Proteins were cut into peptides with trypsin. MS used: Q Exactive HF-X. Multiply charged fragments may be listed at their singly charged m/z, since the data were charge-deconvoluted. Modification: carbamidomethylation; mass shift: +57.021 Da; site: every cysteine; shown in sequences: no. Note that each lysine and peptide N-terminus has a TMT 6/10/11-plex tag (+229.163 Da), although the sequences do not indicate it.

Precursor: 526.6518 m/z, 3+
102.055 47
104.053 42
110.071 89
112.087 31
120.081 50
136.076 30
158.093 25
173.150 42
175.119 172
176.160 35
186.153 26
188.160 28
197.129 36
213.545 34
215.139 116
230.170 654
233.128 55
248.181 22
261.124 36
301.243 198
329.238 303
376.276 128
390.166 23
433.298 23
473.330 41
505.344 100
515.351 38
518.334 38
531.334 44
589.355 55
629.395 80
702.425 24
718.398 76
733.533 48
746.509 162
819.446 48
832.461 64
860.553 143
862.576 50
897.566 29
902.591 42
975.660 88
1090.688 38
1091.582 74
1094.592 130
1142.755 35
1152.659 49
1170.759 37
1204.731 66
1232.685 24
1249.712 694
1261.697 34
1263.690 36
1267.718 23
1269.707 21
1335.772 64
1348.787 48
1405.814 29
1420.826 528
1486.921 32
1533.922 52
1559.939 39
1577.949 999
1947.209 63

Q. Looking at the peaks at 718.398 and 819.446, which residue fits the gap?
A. Between the peaks lies a gap of 101.048, matching threonine (T), for which the residue mass is 101.048.

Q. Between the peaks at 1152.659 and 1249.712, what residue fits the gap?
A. The spacing comes out at 97.053. That corresponds to proline (P), residue mass 97.053.

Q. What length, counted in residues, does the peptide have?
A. 9 residues in total.

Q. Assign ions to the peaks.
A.
y1 +R	175.119
y5	860.553
y7 +YE	1152.659
y8 +P	1249.712
b1 +V	329.238
b3 +PY	589.355
b4 +E	718.398
b5 +T	819.446
b8 2+ +LNK	702.425
y1-NH3	158.093
y2-NH3	515.351
y3-NH3	629.395
y8-NH3	1232.685
a1	301.243
prec	1577.949
int. PYE	390.166
Imm-E	102.055
Imm-R-NH3	112.087
Imm-Y	136.076
cleaved tag	230.170

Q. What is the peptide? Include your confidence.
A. VPYETLNKR 0.99

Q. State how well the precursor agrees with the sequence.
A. That is an error of -0.4 ppm, since the calculated m/z is 526.6520.

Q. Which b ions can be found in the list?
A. b1, b3, b4, b5 and b8.

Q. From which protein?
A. E3 ubiquitin-protein transferase MAEA (MAEA, Q7L5Y9), residues 24 to 32.